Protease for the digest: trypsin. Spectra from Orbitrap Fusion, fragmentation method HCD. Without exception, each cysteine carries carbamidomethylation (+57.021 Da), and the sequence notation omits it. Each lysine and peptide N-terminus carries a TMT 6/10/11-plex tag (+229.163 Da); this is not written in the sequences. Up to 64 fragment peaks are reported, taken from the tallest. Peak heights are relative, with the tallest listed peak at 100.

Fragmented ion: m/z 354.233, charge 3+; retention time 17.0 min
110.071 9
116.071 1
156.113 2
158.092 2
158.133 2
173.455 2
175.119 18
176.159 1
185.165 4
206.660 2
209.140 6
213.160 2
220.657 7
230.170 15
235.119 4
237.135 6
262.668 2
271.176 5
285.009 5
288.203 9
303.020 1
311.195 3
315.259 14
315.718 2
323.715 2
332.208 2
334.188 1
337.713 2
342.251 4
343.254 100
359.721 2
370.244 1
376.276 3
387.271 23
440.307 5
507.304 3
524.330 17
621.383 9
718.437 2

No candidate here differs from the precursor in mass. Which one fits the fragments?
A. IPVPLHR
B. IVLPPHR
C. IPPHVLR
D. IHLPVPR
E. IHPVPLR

The answer is C. Counting the matched b and y ions gives 7 for A, 4 for B, 12 for C, 4 for D and 5 for E.

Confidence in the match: 99%
Labelled peaks: 110.071 -> immonium H, 158.092 -> y1-NH3+, 175.119 -> y1+, 185.165 -> int. VL-CO, 209.140 -> int. HV-CO, 213.160 -> int. VL, 230.170 -> tag ion, 235.119 -> int. PH, 237.135 -> int. HV, 262.668 -> y4++, 271.176 -> y2-NH3+, 288.203 -> y2+, 311.195 -> y5++, 315.259 -> a1+, 334.188 -> int. PHV, 337.713 -> b4++, 343.254 -> b1+, 359.721 -> y6++, 370.244 -> y3-NH3+, 387.271 -> y3+, 440.307 -> b2+, 507.304 -> y4-NH3+, 524.330 -> y4+, 621.383 -> y5+, 718.437 -> y6+